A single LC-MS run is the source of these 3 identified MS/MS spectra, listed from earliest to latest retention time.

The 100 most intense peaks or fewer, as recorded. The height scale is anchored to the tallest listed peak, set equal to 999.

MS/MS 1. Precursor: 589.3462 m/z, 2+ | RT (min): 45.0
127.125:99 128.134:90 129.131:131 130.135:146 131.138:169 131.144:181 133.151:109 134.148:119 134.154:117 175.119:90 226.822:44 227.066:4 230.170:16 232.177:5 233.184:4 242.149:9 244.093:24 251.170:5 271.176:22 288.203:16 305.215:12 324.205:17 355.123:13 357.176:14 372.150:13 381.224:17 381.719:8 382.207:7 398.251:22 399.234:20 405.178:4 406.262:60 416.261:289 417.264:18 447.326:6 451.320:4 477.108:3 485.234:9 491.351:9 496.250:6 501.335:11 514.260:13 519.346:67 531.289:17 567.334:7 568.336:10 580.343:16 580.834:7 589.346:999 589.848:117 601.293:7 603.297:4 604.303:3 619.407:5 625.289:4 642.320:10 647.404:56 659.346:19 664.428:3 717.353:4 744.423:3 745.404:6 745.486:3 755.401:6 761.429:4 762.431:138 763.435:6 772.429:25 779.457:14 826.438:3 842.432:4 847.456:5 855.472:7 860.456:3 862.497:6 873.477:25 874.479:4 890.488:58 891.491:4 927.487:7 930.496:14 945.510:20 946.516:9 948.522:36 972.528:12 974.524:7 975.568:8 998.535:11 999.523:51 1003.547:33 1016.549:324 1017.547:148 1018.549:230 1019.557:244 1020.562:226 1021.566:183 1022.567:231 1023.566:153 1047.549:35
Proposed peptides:
1) [TMTpro]-TIQDQLR - high, 99%
PTMs: a TMTpro tag on the N-terminus
Precursor error: -0.7 ppm
Peak annotations: p++ at 589.346; y3+ at 416.261; reporter at 131.144; reporter at 131.138; reporter at 130.135; b4+ at 762.431; reporter at 129.131; reporter at 134.148; p++ isotope at 589.848; reporter at 134.154; reporter at 133.151; reporter at 127.125; y1+ at 175.119; reporter at 128.134; b2+ at 519.346; b1+ at 406.262; b5+ at 890.488; b3+ at 647.404; y6+ at 772.429; y3-H2O+ at 398.251; y2-NH3+ at 271.176; y3-NH3+ at 399.234; y5+ at 659.346; y3+ isotope at 417.264; y4+ at 531.289; p-H2O++ at 580.343; y2+ at 288.203; internal-IQD at 357.176; internal-QDQ at 372.150; y4-NH3+ at 514.260; whole tag at 305.215; b2-H2O+ at 501.335; y5-NH3+ at 642.320; a2+ at 491.351; internal-IQDQ at 485.234; p-NH3++ at 580.834; a5+ at 862.497; b4-NH3+ at 745.404; y6-NH3+ at 755.401; b4+ isotope at 763.435; a3+ at 619.407; b5+ isotope at 891.491; b4-H2O+ at 744.423

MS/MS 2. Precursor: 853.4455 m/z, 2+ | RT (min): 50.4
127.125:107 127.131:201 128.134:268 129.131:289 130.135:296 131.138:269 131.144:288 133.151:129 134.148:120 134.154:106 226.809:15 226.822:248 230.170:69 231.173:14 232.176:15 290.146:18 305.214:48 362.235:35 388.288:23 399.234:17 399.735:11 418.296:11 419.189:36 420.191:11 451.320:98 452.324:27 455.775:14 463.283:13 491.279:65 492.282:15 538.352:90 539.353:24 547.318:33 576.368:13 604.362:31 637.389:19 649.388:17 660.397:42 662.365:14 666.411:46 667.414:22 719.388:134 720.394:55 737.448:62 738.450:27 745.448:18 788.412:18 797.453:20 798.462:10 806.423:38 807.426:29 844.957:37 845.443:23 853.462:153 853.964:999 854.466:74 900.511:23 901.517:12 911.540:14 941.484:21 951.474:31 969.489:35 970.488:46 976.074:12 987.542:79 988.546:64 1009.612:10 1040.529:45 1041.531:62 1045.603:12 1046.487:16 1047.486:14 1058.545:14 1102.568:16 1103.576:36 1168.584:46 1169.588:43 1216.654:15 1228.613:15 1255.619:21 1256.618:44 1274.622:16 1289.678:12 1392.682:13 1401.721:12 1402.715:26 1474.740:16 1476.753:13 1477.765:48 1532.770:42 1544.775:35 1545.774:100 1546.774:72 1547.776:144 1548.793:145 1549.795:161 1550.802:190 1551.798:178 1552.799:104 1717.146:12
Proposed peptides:
1) [TMTpro]-GANIHIVYDEDR - fairly high, 90%
PTMs: a TMTpro tag on the N-terminus
Precursor error: +0.5 ppm
Peak annotations: reporter at 130.135; reporter at 129.131; reporter at 131.144; reporter at 131.138; reporter at 128.134; reporter at 127.131; reporter at 133.151; reporter at 134.148; reporter at 127.125; reporter at 134.154; whole tag at 305.214; b4+ at 660.397; y3+ at 419.189; b1+ at 362.235; b3+ at 547.318; y10-H2O+ at 1255.619; b5+ at 797.453; y2+ at 290.146; y8+ at 1046.487; y8+ isotope at 1047.486; b6++ at 455.775; y3+ isotope at 420.191; b7+ at 1009.612; b5+ isotope at 798.462
Looks chimeric with: [TMTpro]-GEIDSYAQSK[TMTpro] [z=2] - y1+ at 451.320; b2+ at 491.279; y2+ at 538.352; b3+ at 604.362; y3+ at 666.411; b4+ at 719.388; y4+ at 737.448; b5+ at 806.423; y5+ at 900.511; b6+ at 969.489; y6+ at 987.542; y7+ at 1102.568; b8+ at 1168.584

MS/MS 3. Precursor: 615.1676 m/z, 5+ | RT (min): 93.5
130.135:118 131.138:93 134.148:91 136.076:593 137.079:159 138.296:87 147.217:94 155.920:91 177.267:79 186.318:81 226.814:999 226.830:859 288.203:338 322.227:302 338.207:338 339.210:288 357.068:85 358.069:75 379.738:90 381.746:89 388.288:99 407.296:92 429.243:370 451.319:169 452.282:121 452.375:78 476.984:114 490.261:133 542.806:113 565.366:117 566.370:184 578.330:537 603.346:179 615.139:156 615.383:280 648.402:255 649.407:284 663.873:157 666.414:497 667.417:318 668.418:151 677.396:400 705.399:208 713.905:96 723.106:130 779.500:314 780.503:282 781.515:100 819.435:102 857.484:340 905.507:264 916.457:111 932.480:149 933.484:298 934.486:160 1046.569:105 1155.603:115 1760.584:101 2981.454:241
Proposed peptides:
1) [TMTpro]-AMAVLDPIK[TMTpro]VVIENLPDGHK[TMTpro] - fairly high, 90%
PTMs: a TMTpro tag on the N-terminus, a TMTpro tag on K9 and a TMTpro tag on K20
Precursor error: -0.6 ppm
Peak annotations: b3+ at 578.330; b4+ at 677.396; y5++ at 429.243; y5+ at 857.484; b6+ at 905.507; y1+ at 451.319; y9++ at 663.873; y14+++ at 723.106; reporter at 130.135; y7++ at 542.806; reporter at 131.138; reporter at 134.148

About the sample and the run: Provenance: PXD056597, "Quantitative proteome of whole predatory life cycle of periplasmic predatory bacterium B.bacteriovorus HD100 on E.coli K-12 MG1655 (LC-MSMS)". The origin of the sample is Bdellovibrio bacteriovorus HD100. Experimental condition: strain: HD100 and K-12 MG1655; material: cell pellet; genotype: wild type; medium: Ca/HEPES buffer. Cleavage enzyme: trypsin. Instrument of acquisition: Orbitrap Fusion Lumos.